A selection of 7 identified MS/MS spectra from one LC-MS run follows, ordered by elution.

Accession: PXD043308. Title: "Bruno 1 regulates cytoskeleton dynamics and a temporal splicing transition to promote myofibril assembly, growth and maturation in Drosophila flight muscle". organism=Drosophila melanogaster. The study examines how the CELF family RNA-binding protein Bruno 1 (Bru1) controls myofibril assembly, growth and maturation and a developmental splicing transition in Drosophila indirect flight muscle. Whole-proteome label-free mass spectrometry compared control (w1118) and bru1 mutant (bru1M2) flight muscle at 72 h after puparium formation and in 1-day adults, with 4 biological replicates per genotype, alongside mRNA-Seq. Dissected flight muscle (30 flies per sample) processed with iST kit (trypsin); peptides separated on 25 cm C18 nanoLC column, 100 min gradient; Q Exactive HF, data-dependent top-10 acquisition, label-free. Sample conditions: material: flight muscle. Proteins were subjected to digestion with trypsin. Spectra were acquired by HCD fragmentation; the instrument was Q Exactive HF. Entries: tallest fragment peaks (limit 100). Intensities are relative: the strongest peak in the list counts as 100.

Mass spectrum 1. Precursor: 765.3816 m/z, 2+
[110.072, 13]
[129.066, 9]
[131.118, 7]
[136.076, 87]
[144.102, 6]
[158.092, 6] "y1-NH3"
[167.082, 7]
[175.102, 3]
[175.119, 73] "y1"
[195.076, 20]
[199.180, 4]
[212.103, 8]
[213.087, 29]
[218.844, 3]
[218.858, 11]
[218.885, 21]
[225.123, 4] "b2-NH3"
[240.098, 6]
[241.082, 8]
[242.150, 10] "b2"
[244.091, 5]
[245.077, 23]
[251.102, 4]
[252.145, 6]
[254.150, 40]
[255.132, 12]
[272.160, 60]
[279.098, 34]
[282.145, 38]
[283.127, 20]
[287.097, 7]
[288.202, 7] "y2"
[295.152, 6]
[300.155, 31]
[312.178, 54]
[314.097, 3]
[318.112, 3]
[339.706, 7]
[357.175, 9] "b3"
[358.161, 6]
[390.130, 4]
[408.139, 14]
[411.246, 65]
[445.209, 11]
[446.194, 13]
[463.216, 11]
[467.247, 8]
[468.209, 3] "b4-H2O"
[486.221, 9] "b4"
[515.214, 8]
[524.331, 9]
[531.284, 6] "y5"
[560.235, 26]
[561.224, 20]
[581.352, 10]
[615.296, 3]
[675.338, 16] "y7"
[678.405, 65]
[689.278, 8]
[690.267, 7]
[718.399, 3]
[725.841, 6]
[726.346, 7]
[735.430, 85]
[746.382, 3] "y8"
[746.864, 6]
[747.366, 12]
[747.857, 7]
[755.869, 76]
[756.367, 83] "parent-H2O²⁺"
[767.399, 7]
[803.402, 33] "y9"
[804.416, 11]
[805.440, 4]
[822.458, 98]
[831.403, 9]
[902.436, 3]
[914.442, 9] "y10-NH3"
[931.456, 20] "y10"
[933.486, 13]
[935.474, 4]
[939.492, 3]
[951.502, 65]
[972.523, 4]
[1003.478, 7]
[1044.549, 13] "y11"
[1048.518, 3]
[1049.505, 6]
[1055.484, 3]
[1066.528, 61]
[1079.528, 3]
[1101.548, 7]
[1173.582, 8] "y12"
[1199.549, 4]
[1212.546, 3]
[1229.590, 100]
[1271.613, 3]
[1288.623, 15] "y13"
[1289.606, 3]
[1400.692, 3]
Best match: LQDELQGAGSGGELR (0.99)
Share of listed intensity explained: 18%
Backbone bonds with an ion: 10 of 14
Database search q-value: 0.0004

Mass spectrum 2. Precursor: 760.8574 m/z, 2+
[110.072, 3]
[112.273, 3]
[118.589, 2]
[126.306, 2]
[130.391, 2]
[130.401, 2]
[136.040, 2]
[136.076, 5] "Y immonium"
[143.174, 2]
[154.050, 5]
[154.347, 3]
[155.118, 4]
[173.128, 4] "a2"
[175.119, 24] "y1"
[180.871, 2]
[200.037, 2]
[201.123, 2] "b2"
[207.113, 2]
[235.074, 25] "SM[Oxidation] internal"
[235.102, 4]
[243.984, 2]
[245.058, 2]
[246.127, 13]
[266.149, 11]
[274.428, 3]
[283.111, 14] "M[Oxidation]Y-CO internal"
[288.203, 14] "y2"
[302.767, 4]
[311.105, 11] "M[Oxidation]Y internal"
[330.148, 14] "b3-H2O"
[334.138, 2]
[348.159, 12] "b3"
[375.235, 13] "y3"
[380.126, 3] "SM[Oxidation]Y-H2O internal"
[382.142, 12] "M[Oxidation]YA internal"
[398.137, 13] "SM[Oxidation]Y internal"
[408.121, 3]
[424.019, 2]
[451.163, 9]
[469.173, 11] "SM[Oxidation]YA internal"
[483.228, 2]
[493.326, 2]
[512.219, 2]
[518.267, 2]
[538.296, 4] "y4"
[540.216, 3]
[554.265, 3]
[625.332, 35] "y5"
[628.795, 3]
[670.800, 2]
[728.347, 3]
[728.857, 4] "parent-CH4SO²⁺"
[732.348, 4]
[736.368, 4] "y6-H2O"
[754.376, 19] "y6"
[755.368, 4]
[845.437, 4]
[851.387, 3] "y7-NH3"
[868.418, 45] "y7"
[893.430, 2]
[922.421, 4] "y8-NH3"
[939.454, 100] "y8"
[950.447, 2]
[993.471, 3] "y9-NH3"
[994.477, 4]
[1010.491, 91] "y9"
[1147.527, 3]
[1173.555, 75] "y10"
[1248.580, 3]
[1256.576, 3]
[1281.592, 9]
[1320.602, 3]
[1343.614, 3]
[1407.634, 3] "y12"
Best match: ISM[Oxidation]YAANESYSIR (0.99)
Share of listed intensity explained: 78%
Backbone bonds with an ion: 12 of 12
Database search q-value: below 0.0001

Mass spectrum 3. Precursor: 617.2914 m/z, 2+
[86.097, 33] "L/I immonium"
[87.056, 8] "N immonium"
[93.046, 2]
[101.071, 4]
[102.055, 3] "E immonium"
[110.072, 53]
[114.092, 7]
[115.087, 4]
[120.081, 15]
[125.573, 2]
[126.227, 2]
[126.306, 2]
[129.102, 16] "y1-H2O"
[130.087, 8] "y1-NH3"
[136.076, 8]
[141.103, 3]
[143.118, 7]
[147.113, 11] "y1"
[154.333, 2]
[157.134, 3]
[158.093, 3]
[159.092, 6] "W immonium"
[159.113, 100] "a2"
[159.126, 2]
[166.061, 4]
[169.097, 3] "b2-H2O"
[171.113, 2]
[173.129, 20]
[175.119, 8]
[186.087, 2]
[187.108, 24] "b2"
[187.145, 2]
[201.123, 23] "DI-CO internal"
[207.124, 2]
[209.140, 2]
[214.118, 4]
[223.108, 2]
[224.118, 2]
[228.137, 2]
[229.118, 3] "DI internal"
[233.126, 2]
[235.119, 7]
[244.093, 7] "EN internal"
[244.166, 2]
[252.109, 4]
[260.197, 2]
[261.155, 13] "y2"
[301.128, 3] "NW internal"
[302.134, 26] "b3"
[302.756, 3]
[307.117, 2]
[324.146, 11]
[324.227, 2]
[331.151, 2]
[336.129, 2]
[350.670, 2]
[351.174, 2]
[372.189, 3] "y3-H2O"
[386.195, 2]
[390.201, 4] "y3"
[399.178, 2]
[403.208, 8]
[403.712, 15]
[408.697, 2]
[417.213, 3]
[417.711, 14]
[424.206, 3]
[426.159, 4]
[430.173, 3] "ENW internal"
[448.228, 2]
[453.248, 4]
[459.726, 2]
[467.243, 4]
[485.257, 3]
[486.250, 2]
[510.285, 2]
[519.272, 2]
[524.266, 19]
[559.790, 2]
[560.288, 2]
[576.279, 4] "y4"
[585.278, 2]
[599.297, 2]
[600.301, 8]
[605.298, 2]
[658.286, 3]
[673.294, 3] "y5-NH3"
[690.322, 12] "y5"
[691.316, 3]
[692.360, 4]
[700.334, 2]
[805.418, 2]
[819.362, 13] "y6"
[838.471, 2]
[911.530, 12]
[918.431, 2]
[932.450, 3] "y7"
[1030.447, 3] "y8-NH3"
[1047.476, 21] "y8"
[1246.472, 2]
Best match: SVDIENWENK (0.99)
Share of listed intensity explained: 50%
Backbone bonds with an ion: 8 of 9
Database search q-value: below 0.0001

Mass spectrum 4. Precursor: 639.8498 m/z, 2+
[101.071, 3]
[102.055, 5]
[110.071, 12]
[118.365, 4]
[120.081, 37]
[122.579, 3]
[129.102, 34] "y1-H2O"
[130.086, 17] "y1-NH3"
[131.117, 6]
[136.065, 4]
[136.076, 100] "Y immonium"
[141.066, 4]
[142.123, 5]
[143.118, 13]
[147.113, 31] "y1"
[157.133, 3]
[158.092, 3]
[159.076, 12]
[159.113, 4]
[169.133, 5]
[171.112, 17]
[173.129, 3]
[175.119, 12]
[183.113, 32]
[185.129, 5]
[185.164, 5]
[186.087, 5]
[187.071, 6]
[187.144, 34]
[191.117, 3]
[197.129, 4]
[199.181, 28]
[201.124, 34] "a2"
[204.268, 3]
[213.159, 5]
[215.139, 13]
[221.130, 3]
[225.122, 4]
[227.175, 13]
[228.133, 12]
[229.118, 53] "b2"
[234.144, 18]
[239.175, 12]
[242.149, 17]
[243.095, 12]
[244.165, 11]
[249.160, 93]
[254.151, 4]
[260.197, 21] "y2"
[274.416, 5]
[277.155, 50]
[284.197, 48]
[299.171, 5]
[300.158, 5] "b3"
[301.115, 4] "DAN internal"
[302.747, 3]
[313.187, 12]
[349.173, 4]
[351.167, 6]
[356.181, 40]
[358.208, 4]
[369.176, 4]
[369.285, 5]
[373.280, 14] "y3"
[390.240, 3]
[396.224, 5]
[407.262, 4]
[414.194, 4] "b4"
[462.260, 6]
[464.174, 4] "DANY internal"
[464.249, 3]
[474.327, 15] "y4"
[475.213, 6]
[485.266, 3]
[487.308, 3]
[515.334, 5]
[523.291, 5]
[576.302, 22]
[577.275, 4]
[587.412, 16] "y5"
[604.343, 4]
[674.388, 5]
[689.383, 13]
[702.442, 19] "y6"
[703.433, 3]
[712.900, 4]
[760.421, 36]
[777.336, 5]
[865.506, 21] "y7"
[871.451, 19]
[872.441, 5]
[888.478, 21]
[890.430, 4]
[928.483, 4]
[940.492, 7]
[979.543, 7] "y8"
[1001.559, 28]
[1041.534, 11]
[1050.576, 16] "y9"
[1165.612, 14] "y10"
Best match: LDANYDLTILK (0.99)
Share of listed intensity explained: 32%
Backbone bonds with an ion: 10 of 10
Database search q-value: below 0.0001

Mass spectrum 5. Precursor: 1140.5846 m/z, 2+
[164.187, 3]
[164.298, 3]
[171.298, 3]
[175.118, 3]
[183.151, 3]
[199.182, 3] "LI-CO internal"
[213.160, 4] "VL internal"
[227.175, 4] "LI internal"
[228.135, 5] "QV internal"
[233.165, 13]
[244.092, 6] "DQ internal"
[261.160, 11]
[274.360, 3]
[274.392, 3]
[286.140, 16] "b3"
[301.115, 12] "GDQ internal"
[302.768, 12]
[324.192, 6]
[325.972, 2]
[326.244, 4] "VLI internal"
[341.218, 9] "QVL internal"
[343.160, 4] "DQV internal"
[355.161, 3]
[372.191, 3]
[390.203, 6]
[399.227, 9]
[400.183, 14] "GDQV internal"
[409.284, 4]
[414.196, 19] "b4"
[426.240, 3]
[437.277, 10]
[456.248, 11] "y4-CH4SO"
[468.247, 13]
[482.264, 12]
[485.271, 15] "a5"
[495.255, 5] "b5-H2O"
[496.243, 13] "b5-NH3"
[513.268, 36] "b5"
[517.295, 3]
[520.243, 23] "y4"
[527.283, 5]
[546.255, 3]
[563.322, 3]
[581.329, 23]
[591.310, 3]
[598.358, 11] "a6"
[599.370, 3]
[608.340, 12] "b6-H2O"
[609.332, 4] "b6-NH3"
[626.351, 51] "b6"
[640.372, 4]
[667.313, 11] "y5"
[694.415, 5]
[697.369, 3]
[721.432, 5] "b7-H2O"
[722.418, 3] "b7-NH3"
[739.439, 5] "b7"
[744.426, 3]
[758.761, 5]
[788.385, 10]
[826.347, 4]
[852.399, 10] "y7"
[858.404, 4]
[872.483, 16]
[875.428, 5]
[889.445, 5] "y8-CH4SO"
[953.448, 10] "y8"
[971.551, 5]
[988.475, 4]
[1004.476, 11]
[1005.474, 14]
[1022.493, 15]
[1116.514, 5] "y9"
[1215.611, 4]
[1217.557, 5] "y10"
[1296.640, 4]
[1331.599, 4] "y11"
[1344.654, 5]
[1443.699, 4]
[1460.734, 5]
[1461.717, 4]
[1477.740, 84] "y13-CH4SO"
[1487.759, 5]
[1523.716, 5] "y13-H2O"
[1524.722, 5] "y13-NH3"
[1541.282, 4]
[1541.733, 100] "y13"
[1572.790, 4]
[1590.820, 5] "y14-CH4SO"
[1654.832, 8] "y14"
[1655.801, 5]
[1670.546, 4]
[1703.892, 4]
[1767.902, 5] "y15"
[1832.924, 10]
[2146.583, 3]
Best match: LGDQVLIPLNTYTGQFPEM[Oxidation]K (0.99)
Share of listed intensity explained: 62%
Backbone bonds with an ion: 12 of 19
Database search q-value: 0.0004

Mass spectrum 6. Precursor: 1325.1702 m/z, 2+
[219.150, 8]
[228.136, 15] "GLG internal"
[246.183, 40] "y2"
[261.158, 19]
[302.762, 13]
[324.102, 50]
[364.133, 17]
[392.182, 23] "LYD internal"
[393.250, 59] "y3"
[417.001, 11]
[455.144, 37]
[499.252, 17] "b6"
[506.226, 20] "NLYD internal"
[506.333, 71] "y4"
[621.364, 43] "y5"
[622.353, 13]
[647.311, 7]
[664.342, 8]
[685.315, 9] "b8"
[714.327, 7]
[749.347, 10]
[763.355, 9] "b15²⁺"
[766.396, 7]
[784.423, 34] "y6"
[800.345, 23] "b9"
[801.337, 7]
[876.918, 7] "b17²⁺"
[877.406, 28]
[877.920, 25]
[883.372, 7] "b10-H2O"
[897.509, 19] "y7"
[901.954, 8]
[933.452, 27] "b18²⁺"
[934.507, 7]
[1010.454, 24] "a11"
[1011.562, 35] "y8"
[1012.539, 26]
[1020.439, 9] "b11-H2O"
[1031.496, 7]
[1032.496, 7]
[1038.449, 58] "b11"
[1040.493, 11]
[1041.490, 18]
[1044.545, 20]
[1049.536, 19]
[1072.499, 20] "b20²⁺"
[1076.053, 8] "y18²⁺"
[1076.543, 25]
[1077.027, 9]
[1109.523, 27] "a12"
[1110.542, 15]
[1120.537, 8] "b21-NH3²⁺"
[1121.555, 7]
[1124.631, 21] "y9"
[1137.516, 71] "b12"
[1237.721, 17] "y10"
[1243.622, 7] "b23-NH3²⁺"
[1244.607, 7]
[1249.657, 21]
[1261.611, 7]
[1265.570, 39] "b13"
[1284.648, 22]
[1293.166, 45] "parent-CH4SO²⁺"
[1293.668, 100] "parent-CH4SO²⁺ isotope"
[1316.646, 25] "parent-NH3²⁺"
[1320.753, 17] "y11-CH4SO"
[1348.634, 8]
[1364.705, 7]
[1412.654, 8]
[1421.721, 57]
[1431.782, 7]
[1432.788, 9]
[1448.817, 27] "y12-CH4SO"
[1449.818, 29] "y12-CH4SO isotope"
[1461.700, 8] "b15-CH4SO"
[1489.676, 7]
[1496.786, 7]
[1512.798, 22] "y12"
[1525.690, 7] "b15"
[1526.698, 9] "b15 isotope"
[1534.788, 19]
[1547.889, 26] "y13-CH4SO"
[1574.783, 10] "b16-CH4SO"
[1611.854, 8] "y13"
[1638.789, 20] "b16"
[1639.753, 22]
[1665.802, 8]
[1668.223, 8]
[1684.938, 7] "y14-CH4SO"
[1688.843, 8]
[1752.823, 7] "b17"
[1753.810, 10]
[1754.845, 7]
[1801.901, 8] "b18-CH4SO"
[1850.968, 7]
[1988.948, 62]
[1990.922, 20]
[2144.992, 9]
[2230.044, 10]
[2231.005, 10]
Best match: VGLGGDGEDTHVQM[Oxidation]LLNLYDLFVK (0.99)
Share of listed intensity explained: 58%
Backbone bonds with an ion: 15 of 23
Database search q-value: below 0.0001

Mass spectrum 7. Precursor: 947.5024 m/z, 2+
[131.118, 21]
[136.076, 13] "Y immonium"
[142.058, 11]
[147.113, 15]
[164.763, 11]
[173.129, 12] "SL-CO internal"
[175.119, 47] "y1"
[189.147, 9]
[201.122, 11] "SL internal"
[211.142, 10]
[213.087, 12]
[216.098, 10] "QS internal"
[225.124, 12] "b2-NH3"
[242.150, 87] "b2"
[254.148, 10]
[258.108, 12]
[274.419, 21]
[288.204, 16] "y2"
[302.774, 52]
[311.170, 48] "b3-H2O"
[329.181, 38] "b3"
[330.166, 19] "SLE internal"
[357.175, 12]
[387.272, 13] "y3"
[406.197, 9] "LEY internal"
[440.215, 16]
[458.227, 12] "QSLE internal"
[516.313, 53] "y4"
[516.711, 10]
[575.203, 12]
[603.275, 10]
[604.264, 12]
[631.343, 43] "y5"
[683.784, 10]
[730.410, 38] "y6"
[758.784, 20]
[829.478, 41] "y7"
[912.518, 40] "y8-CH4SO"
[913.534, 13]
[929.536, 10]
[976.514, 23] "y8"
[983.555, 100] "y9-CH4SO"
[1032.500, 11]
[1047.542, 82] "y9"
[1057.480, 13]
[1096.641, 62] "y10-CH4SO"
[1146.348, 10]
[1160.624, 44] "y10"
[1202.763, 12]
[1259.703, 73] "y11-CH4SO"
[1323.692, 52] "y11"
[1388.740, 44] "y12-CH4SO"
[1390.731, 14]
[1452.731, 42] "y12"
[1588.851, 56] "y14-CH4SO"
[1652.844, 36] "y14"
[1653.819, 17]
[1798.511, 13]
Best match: IQSLEYLAM[Oxidation]VVDEVLR (0.99)
Share of listed intensity explained: 75%
Backbone bonds with an ion: 14 of 15
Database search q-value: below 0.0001